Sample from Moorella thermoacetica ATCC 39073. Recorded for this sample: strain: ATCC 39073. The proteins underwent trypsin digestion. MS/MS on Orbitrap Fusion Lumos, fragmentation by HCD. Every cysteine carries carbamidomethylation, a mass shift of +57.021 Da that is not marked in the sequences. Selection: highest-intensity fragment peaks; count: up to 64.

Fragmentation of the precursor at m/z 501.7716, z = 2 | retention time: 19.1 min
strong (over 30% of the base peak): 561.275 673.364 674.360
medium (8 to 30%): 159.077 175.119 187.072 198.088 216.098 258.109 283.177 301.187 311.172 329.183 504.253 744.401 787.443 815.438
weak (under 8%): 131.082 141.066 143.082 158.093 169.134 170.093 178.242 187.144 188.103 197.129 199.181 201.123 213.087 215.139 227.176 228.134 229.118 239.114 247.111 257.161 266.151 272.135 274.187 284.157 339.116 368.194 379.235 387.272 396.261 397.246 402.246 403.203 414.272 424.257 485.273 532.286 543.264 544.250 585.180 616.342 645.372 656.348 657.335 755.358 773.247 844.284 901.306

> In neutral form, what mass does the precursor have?
1001.529 Da = 2 × (m/z − 1.00728).

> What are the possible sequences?
GGTILGTNNR
Certainty: firm

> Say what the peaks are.
- 175.119: y1
- 403.203: y3
- 504.253: y4
- 561.275: y5
- 674.360: y6
- 787.443: y7
- 216.098: b3
- 329.183: b4
- 158.093: y1-NH3
- 272.135: y2-NH3
- 543.264: y5-H2O
- 544.250: y5-NH3
- 656.348: y6-H2O
- 657.335: y6-NH3
- 198.088: b3-H2O
- 311.172: b4-H2O
- 424.257: b5-H2O
- 188.103: a3
- 301.187: a4
- 131.082: internal GT-CO
- 141.066: internal GT-H2O
- 159.077: internal GT
- 187.144: internal TI-CO
- 197.129: internal TI-H2O
- 199.181: internal IL-CO
- 215.139: internal TI
- 227.176: internal IL
Likely co-fragmented peptide: DAAAGDVQVR (2+, m/z 501.25): b2 187.072, b3 258.109, y2 274.187, y3 402.246, y5 616.342, y6 673.364, y7 744.401, y8 815.438